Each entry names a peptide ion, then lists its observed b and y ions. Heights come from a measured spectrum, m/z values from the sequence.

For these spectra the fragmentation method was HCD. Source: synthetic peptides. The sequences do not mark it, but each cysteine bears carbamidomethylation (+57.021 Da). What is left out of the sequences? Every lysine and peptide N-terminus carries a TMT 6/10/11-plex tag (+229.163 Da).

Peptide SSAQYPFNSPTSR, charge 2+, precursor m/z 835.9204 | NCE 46
175.119 <0.59> (y1),
262.151 <1.00> (y2),
317.202 <0.30> (b1),
363.199 <0.01> (y3),
404.234 <0.41> (b2),
460.251 <0.15> (y4),
475.271 <0.48> (b3),
547.283 <0.06> (y5),
603.330 <0.67> (b4),
661.326 <0.03> (y6),
766.393 <0.17> (b5),
808.395 <0.02> (y7),
863.446 <0.01> (b6),
905.448 <0.06> (y8)

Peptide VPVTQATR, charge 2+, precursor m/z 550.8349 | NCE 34
175.119 <0.13> (y1),
276.167 <0.01> (y2),
329.239 <0.72> (b1),
347.204 <0.01> (y3),
386.719 <0.03> (y7++),
475.262 <0.01> (y4),
525.360 <0.07> (b3),
576.310 <0.03> (y5),
626.407 <0.04> (b4),
675.378 <0.02> (y6),
754.466 <0.06> (b5),
772.431 <1.00> (y7),
825.503 <0.05> (b6),
926.551 <0.04> (b7)

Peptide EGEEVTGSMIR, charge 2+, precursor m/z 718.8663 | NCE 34
175.119 <1.00> (y1),
359.213 <0.45> (b1),
416.234 <0.10> (b2),
419.243 <0.06> (y3),
545.277 <0.27> (b3),
563.297 <0.12> (y5),
664.345 <0.16> (y6),
674.319 <0.42> (b4),
763.413 <0.26> (y7),
773.388 <0.34> (b5),
874.436 <0.16> (b6),
892.456 <0.19> (y8),
931.457 <0.11> (b7),
1018.489 <0.29> (b8),
1021.498 <0.07> (y9),
1078.520 <0.37> (y10),
1149.530 <0.24> (b9),
1262.614 <0.16> (b10)

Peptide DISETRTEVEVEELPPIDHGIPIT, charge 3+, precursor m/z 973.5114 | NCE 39
233.150 <0.02> (y2),
330.202 <0.07> (y3),
345.197 <0.10> (b1),
458.281 <0.03> (b2),
466.256 <0.04> (b6++),
545.313 <0.03> (b3),
581.301 <0.06> (b8++),
630.835 <0.04> (b9++),
674.356 <0.07> (b4),
695.357 <0.23> (b10++),
744.891 <0.14> (b11++),
775.404 <0.02> (b5),
809.412 <0.40> (b12++),
873.933 <1.00> (b13++),
930.475 <0.39> (b14++),
979.002 <0.06> (b15++),
1084.070 <0.02> (b17++),
1141.584 <0.05> (b18++),
1161.595 <0.01> (b8),
1389.706 <0.02> (b10),
1746.859 <0.04> (b13),
1859.944 <0.02> (b14)

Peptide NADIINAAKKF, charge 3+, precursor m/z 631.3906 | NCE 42
344.213 <0.29> (b1),
415.250 <0.11> (b2),
476.323 <0.05> (y4++),
511.842 <0.06> (y5++),
523.344 <0.19> (y2),
530.277 <1.00> (b3),
568.863 <0.06> (y6++),
625.405 <0.09> (y7++),
643.361 <0.39> (b4),
681.947 <0.12> (y8++),
685.414 <0.05> (b9++),
739.461 <0.05> (y9++),
756.445 <0.21> (b5),
774.979 <0.04> (y10++),
870.488 <0.19> (b6),
880.602 <0.08> (y3),
941.525 <0.11> (b7),
951.639 <0.07> (y4),
1012.562 <0.06> (b8),
1022.676 <0.06> (y5),
1136.719 <0.08> (y6)

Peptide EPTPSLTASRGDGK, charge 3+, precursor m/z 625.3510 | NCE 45
359.213 <1.00> (b1),
376.276 <0.10> (y1),
424.743 <0.02> (y6++),
433.297 <0.68> (y2),
456.266 <0.12> (b2),
460.262 <0.05> (y7++),
510.785 <0.03> (y8++),
548.324 <0.08> (y3),
557.313 <0.48> (b3),
567.327 <0.04> (y9++),
605.346 <0.38> (y4),
610.843 <0.04> (y10++),
635.354 <0.02> (b10++),
654.366 <0.01> (b4),
659.370 <0.29> (y11++),
709.894 <0.06> (y12++),
721.378 <0.06> (b12++),
741.398 <0.33> (b5),
758.420 <0.26> (y13++),
848.479 <0.02> (y6),
854.482 <0.09> (b6),
919.516 <0.04> (y7),
955.530 <0.04> (b7),
1020.564 <0.06> (y8),
1026.567 <0.02> (b8),
1113.599 <0.01> (b9),
1133.648 <0.02> (y9),
1220.680 <0.05> (y10),
1317.732 <0.19> (y11),
1418.780 <0.01> (y12),
1498.770 <0.01> (b13)

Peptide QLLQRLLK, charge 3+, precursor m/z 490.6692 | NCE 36
245.184 <0.04> (y2++),
358.229 <0.54> (b1),
376.276 <0.96> (y1),
379.776 <0.11> (y4++),
434.782 <0.57> (b5++),
443.805 <0.07> (y5++),
471.313 <1.00> (b2),
489.360 <0.93> (y2),
500.347 <0.14> (y6++),
547.866 <0.14> (b7++),
584.397 <0.79> (b3),
602.444 <0.71> (y3),
712.456 <0.21> (b4)

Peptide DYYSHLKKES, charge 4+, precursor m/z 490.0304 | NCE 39
106.050 <0.01> (y1),
345.197 <0.63> (b1),
400.589 <0.11> (y6+++),
429.599 <0.03> (y7+++),
448.211 <0.14> (b5++),
455.924 <0.07> (b7+++),
475.308 <0.74> (y4++),
483.954 <0.03> (y8+++),
504.753 <0.02> (b6++),
508.260 <0.80> (b2),
531.850 <1.00> (y5++),
592.350 <0.18> (y3),
600.379 <0.43> (y6++),
643.895 <0.26> (y7++),
671.324 <0.43> (b3),
725.427 <0.04> (y8++),
758.356 <0.58> (b4),
895.415 <0.04> (b5)

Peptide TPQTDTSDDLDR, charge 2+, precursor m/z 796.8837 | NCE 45
175.119 <1.00> (y1),
290.146 <0.07> (y2),
331.218 <0.42> (b1),
403.230 <0.53> (y3),
518.257 <0.35> (y4),
556.329 <0.09> (b3),
633.284 <0.04> (y5),
720.316 <0.04> (y6),
772.404 <0.09> (b5),
821.364 <0.18> (y7),
936.391 <0.04> (y8),
1037.438 <0.02> (y9),
1262.550 <0.03> (y11)

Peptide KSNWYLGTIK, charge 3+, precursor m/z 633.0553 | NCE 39
294.218 <0.05> (b1++),
337.734 <0.06> (b2++),
376.276 <0.63> (y1),
380.760 <0.19> (y5++),
394.755 <0.62> (b3++),
487.795 <0.83> (b4++),
489.360 <0.23> (y2),
555.331 <0.77> (y7++),
569.326 <1.00> (b5++),
587.428 <0.07> (b1),
590.407 <0.16> (y3),
625.869 <0.39> (b6++),
647.429 <0.88> (y4),
654.379 <0.23> (b7++),
674.460 <0.02> (b2),
704.903 <0.14> (b8++),
760.513 <0.47> (y5),
788.503 <0.11> (b3),
923.576 <0.13> (y6),
974.582 <0.06> (b4),
1109.656 <0.06> (y7),
1137.646 <0.06> (b5),
1310.731 <0.02> (y9)

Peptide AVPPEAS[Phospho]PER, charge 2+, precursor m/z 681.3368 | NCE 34
175.119 <0.47> (y1),
301.207 <0.59> (b1),
400.276 <1.00> (b2),
401.214 <0.43> (y3),
723.424 <0.14> (b5),
962.398 <0.05> (y8)